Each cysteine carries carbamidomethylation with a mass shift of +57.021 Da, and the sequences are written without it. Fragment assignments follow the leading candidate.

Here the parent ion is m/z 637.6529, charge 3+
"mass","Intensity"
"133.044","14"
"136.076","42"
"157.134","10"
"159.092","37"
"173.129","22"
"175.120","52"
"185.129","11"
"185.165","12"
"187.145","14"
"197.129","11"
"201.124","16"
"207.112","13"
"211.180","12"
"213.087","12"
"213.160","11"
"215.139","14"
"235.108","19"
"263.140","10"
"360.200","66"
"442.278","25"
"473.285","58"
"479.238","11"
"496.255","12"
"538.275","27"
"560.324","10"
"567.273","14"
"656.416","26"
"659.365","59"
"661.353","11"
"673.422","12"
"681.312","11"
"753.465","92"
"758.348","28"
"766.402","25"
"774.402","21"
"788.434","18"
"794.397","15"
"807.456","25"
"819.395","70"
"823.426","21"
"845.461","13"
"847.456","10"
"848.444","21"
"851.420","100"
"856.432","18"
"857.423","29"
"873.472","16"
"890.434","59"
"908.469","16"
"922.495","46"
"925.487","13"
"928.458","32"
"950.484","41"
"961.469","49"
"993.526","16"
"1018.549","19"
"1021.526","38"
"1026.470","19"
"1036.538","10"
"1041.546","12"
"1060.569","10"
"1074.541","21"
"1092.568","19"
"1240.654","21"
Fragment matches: [(175.120, "y1"), (360.200, "y4"), (473.285, "y5"), (659.365, "y6"), (819.395, "y7"), (890.434, "y8"), (961.469, "y9"), (567.273, "b5"), (681.312, "b7"), (794.397, "b8"), (851.420, "b9"), (950.484, "b10"), (1021.526, "b11"), (1092.568, "b12"), (538.275, "b12-NH3++"), (766.402, "a8"), (823.426, "a9"), (922.495, "a10"), (993.526, "a11"), (133.044, "immonium C(cam)"), (159.092, "immonium W")]
Peptide call: PGFQHGGIGVAACWLGGAR [99%]
Modified residues: only the fixed ones | Error: -0.1 ppm | Matched intensity: 51% | Bond coverage: 11 of 18 | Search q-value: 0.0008 | From protein: Acyl-CoA dehydrogenase, middle domain (SRIMR7_00525, A0ABY3YSB8) | Residues: 189-207 | Protein's organism: Streptomyces rimosus | Precursor neutral mass: 1909.937 Da | Order not fixed by the main ion series: P1-H5, G16-A18

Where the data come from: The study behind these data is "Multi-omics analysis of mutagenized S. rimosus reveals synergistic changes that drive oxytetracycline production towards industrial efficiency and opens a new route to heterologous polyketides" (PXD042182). The sample material stems from Streptomyces rimosus subsp. rimosus. The sample: material: cells. Peptides were produced with trypsin as the protease. Spectra from Q Exactive HF. Multiply charged fragments may be listed at their singly charged m/z, since the data were charge-deconvoluted.